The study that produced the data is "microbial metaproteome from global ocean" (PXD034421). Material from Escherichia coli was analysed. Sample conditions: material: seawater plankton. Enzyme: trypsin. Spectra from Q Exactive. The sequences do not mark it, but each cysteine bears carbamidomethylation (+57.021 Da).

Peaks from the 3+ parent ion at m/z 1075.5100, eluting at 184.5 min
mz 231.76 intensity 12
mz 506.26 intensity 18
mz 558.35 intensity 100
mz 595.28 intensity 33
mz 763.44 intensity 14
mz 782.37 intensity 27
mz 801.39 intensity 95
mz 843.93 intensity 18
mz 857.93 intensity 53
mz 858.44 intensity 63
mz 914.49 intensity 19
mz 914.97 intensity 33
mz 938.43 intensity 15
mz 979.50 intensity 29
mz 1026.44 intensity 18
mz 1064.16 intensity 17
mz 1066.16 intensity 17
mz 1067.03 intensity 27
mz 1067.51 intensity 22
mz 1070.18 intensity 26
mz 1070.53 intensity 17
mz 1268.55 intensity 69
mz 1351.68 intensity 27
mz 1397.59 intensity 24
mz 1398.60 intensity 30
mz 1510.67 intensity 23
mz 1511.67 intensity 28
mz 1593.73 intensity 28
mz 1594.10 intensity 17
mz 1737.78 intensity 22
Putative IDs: not identified
Observed mass: 3223.508 Da